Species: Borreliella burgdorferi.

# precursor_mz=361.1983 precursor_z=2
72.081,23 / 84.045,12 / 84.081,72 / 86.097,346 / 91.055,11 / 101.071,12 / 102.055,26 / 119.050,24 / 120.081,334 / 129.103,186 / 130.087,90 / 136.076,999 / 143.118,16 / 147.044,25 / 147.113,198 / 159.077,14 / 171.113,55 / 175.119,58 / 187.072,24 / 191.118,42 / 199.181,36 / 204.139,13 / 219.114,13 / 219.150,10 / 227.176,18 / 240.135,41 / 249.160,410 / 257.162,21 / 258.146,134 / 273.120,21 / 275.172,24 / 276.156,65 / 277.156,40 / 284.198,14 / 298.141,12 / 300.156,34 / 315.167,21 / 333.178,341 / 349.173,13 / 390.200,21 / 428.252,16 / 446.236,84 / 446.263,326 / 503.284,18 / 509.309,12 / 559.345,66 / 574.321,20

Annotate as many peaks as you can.
147.113 y1 | 333.178 y3 | 390.200 y4 | 503.284 y5 | 574.321 y6 | 219.114 b2 | 129.103 y1-H2O | 130.087 y1-NH3 | 315.167 y3-H2O | 191.118 a2 | 84.081 immonium K-NH3 | 86.097 immonium L/I | 120.081 immonium F

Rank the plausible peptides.
FALGAN[Deamidated]K (99%)

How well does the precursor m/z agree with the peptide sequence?
We calculate m/z 361.1976, so the error is +1.9 ppm.

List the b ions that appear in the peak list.
b2.